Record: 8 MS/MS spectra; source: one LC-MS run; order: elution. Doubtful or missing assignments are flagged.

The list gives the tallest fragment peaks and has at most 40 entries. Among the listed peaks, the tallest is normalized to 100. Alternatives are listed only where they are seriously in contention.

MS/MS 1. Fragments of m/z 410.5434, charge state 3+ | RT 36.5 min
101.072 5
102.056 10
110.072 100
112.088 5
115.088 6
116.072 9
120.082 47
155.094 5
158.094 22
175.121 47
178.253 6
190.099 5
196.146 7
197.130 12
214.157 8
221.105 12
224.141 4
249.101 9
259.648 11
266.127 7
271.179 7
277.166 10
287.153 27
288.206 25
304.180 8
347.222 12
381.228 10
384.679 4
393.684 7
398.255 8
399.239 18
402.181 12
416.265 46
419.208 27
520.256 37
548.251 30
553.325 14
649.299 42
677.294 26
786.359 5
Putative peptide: FRDEEHQLR, probability 0.99
Peak identities: 101.072 immonium Q | 102.056 immonium E | 110.072 immonium H | 112.088 immonium R-NH3 | 120.082 immonium F | 158.094 y1-NH3 | 175.121 y1 | 266.127 int HQ | 271.179 y2-NH3 | 277.166 y4++ | 287.153 b2-NH3 | 288.206 y2 | 304.180 b2 | 398.255 y3-H2O | 399.239 y3-NH3 | 402.181 b3-NH3 | 416.265 y3 | 419.208 b3 | 520.256 a4 | 548.251 b4 | 553.325 y4 | 649.299 a5 | 677.294 b5

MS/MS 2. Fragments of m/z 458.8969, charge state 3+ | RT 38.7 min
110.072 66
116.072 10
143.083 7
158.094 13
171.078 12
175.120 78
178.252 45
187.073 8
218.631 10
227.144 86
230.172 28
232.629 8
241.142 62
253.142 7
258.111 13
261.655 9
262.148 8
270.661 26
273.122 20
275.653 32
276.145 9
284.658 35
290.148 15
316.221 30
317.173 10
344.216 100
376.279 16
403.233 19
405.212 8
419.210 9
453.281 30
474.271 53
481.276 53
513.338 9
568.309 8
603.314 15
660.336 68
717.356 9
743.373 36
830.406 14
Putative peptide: [TMT6plex]-NHSM[Oxidation]GEALDR, probability 0.99
Peak identities: 110.072 immonium H | 158.094 y1-NH3 | 175.120 y1 | 187.073 int GE | 230.172 cleaved tag | 232.629 b2-NH3++ | 241.142 b2++ | 258.111 int GEA | 273.122 y2-NH3 | 275.653 b3-H2O++ | 276.145 b3-NH3++ | 284.658 b3++ | 290.148 y2 | 316.221 a1 | 344.216 b1 | 403.233 y3 | 453.281 a2 | 474.271 y4 | 481.276 b2 | 568.309 b3 | 603.314 y5 | 660.336 y6 | 743.373 y7-CH4SO | 830.406 y8-CH4SO

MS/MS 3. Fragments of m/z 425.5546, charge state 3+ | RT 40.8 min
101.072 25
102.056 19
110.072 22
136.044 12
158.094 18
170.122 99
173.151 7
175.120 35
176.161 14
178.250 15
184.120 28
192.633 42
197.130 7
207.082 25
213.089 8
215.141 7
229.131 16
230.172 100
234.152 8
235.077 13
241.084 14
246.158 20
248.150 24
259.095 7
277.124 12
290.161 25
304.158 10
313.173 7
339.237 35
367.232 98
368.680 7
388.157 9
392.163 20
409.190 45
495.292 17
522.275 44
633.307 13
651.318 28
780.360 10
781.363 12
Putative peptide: [TMT6plex]-HQEEIM[Dioxidation]AR, probability 0.90
Peak identities: 101.072 immonium Q | 102.056 immonium E | 110.072 immonium H | 158.094 y1-NH3 | 175.120 y1 | 184.120 b1++ | 207.082 int M[Dioxidation]A-CO | 229.131 y2-NH3 | 230.172 cleaved tag | 235.077 int M[Dioxidation]A | 241.084 int EE-H2O | 246.158 y2 | 248.150 b2++ | 259.095 int EE | 277.124 int IM[Dioxidation] | 304.158 b3-NH3++ | 339.237 a1 | 367.232 b1 | 368.680 b4-NH3++ | 392.163 y3-NH3 | 409.190 y3 | 495.292 b2 | 522.275 y4 | 633.307 y5-H2O | 651.318 y5 | 780.360 y6

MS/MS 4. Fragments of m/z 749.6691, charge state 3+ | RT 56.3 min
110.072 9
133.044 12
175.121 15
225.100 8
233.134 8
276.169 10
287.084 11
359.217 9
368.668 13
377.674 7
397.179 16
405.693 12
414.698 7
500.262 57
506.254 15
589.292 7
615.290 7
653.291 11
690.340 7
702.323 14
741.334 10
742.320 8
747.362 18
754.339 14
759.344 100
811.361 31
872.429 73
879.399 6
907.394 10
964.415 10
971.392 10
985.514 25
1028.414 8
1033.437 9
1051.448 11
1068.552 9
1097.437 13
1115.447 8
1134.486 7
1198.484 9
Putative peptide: [TMT6plex]-EM[Dioxidation]MTGC[Carbamidomethyl]GSM[Oxidation]ILGSDSHTR, probability 0.50 / [TMT6plex]-EMM[Dioxidation]TGC[Carbamidomethyl]GSM[Oxidation]ILGSDSHTR, probability 0.40
The fragments leave the site open.
Peak identities, taking the likeliest candidate: 110.072 immonium H | 133.044 immonium C(cam) | 175.121 y1 | 225.100 int SH | 276.169 y2 | 359.217 b1 | 500.262 y4 | 615.290 y5 | 653.291 b3 | 702.323 y6 | 741.334 y7-H2O | 742.320 y7-NH3 | 754.339 b4 | 759.344 y7 | 811.361 b5 | 872.429 y8 | 971.392 b6 | 985.514 y9 | 1028.414 b7 | 1068.552 y10-CH4SO | 1097.437 b8-H2O | 1115.447 b8 | 1198.484 b9-CH4SO

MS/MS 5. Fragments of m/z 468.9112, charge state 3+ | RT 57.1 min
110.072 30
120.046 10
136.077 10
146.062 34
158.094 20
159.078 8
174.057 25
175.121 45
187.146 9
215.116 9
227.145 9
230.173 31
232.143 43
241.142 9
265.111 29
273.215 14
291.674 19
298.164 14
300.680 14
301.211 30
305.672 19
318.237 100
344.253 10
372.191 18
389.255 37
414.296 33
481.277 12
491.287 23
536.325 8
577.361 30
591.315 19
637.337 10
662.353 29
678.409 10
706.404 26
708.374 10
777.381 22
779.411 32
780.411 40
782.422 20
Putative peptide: [TMT6plex]-AW[Trp->Kynurenin]HDASDTIR, probability 0.90
Peak identities: 110.072 immonium H | 158.094 y1-NH3 | 175.121 y1 | 230.173 cleaved tag | 273.215 a1 | 301.211 b1 | 305.672 b3-H2O++ | 372.191 b4++ | 389.255 y3 | 491.287 b2 | 591.315 y5 | 662.353 y6 | 777.381 y7

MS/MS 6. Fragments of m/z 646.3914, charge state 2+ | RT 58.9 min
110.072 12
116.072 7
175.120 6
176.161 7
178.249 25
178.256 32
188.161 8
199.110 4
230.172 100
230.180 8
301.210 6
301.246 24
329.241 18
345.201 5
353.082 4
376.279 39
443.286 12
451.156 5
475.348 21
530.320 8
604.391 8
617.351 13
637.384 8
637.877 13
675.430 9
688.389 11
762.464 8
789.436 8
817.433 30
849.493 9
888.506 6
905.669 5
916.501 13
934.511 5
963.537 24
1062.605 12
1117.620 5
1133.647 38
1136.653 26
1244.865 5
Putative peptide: [TMT6plex]-VNSSAEVK[TMT6plex], probability 0.99
Peak identities: 230.172 cleaved tag | 301.246 a1 | 329.241 b1 | 376.279 y1 | 443.286 b2 | 475.348 y2 | 530.320 b3 | 604.391 y3 | 617.351 b4 | 637.384 precursor-H2O++ | 637.877 precursor-NH3++ | 675.430 y4 | 688.389 b5 | 762.464 y5 | 789.436 a6 | 817.433 b6 | 849.493 y6 | 888.506 a7 | 916.501 b7 | 963.537 y7

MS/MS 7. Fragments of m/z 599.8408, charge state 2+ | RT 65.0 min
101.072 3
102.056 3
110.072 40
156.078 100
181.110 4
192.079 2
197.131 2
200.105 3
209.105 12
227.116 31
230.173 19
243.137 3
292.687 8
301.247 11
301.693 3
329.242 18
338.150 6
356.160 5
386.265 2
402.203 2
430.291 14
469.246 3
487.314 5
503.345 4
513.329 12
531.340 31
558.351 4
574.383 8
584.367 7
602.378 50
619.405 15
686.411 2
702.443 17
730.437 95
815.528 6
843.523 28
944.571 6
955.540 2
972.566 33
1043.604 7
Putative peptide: [TMT6plex]-VTTAQLEAH, probability 0.99
Peak identities: 101.072 immonium Q | 102.056 immonium E | 110.072 immonium H | 156.078 y1 | 200.105 int AQ | 209.105 y2-H2O | 227.116 y2 | 230.173 cleaved tag | 243.137 int LE | 301.247 a1 | 329.242 b1 | 338.150 y3-H2O | 356.160 y3 | 402.203 int TTAQ | 430.291 b2 | 469.246 y4 | 503.345 a3 | 513.329 b3-H2O | 531.340 b3 | 574.383 a4 | 584.367 b4-H2O | 602.378 b4 | 702.443 a5 | 730.437 b5 | 815.528 a6 | 843.523 b6 | 944.571 a7 | 955.540 b7-NH3 | 972.566 b7 | 1043.604 b8

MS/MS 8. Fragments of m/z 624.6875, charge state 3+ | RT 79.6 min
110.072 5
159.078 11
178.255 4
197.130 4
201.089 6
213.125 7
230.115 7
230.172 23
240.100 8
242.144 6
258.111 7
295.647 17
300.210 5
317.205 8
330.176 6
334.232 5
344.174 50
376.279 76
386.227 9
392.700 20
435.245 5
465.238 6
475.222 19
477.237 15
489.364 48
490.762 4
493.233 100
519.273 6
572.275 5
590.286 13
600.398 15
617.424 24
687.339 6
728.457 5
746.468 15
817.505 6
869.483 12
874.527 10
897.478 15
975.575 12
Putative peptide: [TMT6plex]-SC[Carbamidomethyl]P[Oxidation]PPITGAEQLK[TMT6plex], probability 0.70 / another sequence or form, probability 0.30
Peak identities: 159.078 int TG | 201.089 int AE | 230.115 int TGA | 230.172 cleaved tag | 240.100 int EQ-H2O | 258.111 int EQ | 317.205 b1 | 376.279 y1 | 477.237 b2 | 489.364 y2 | 572.275 b3-H2O | 590.286 b3 | 600.398 y3-NH3 | 617.424 y3 | 687.339 b4 | 728.457 y4-H2O | 746.468 y4 | 817.505 y5 | 869.483 a6 | 874.527 y6 | 897.478 b6 | 975.575 y7

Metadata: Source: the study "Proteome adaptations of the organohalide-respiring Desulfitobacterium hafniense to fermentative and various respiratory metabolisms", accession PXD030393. The origin of the sample is Desulfitobacterium hafniense DCB-2. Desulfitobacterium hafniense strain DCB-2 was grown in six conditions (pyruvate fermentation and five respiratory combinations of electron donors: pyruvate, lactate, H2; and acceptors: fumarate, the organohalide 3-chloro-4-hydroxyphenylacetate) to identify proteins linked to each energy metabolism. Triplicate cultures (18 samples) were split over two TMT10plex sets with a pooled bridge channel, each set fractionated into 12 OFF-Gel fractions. Sample conditions: strain: DCB-2; material: cells; extract: OFF-Gel peptide fraction; fraction: 05. Proteins were subjected to digestion with trypsin. The instrument was Orbitrap Fusion Lumos, and the fragmentation method was HCD.